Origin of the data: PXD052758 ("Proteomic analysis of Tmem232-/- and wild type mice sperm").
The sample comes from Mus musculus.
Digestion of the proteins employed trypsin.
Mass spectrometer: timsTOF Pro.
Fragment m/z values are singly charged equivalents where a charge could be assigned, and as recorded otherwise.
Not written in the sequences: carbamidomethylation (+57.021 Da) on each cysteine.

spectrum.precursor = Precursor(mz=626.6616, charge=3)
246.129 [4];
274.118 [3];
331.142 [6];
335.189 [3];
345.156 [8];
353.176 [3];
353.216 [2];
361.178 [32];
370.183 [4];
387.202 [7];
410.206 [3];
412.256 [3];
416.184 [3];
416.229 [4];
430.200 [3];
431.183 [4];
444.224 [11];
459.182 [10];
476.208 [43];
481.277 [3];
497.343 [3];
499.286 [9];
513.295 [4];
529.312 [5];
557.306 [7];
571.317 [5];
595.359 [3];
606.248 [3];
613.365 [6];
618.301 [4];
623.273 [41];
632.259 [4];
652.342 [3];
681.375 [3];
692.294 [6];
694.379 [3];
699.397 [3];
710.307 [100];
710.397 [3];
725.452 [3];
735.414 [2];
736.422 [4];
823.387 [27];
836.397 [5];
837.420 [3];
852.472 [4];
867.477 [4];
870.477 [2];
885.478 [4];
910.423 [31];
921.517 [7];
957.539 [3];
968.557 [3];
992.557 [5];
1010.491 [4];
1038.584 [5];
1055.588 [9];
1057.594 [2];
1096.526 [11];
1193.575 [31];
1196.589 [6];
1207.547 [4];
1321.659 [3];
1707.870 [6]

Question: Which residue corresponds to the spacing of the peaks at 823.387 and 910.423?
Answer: Gap 87.036: serine (S), residue mass 87.032.

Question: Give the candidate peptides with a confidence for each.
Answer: VACLIKPSVSISFN[Deamidated]GER
Assignment confidence: 98%

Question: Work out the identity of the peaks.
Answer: y3 361.178; y4 476.208; y5 623.273; y6 710.307; y7 823.387; y8 910.423; y10 1096.526; y11 1193.575; y12 1321.659; y15 1707.870; b3 331.142; b4 444.224; b5 557.306; b9 968.557; b10 1055.588; y4-17 459.182; y5-17 606.248; y6-18 692.294; y12-18^2 652.342; b8-17 852.472; a4 416.229; a5 529.312; ACL internal 345.156; CLI internal 387.202; KPSV internal 412.256

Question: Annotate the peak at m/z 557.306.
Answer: Assignment for m/z 557.306: b5, i.e. the first 5 residues (VACLI), charge 1+.

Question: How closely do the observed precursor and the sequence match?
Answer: With a calculated m/z of 626.6645, the error comes to -4.6 ppm.

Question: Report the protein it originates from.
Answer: Fatty acid-binding protein 9 (Fabp9, O08716), residues 33 to 49; number of other genes with the same peptide: 1.